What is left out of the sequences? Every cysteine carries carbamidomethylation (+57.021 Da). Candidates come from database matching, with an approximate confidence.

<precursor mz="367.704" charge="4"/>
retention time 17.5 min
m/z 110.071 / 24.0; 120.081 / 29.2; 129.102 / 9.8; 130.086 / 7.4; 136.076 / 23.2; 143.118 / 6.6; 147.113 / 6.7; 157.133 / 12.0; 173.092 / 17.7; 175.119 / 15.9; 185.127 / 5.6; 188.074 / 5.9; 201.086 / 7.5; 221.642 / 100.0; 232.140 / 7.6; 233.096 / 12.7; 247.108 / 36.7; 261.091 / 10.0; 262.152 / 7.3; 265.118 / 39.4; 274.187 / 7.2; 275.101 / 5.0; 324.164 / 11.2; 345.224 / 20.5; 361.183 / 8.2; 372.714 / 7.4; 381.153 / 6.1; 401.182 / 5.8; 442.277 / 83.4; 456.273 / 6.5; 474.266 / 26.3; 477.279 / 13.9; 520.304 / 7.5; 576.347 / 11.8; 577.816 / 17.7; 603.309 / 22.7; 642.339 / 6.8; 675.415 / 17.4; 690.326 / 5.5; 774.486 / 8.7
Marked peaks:
110.07,imm H
129.10,y1-H2O+
130.09,y1-NH3+
147.11,y1+
157.13,a2+
185.13,b2+
381.15,internal DGAH
456.27,y8++
477.28,y4+
520.30,y10++
576.35,y5+
577.82,y11++
642.34,y12++
675.42,y6+
774.49,y7+
Peptide: LAEDGAHVVVSSRK 0.99
Molecular formula: C62H106N20O21
Theoretical neutral mass: 1466.7841 Da
Share of listed intensity explained: 24%
Backbone bonds with an ion: 9 of 13
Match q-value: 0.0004
Species: Mus musculus
Order taken from the database: L1-A2, G5-A6, S11-R13

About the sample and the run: Organisms in this study: Homo sapiens and Mus musculus. Recorded for this sample: strain: C57BL/6; material: cerebellum; genotype: wild type; extract: whole tissue lysate (8 M urea); method: Orbitrap Exploris 480. Peptides were generated by digestion with trypsin. Peptide fragmentation: HCD.